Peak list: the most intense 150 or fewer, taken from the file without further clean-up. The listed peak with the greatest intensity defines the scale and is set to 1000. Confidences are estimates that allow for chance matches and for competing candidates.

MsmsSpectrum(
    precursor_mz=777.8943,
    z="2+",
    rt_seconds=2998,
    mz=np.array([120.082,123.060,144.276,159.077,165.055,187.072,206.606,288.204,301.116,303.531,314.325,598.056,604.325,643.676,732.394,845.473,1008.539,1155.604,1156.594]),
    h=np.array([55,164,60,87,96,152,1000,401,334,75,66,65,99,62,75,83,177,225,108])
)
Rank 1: DANVFYLTIDDLR 0.99
Elemental formula: C70H107N17O23
Monoisotopic mass: 1553.7726 Da
Explained intensity: 47%
Backbone bonds with an ion: 7 of 12
Organism: Pyrococcus furiosus
Observed mass: 1553.774 Da
Residues the ladder does not order: D1-A2, T8-D11, L12-R13
Assignments:
  120.082 F immonium
  159.077 a2+
  187.072 b2+
  288.204 y2+
  301.116 b3+
  732.394 y6+
  845.473 y7+
  1008.539 y8+
  1155.604 y9+

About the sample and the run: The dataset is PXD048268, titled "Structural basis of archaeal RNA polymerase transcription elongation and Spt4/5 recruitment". The material is from Pyrococcus furiosus. Sample conditions: strain: HisOnly; material: His-tag affinity eluate from cell lysate; genotype: plasmid expressing 6xHis-tag only; treatment: pulldown bait: His-tag only (control); time: 12 hours growth; medium: half-strength SME with yeast extract, peptone, pyruvate; setting: 95 °C, anaerobic. enzyme=trypsin. Acquisition was done on Q Exactive HF.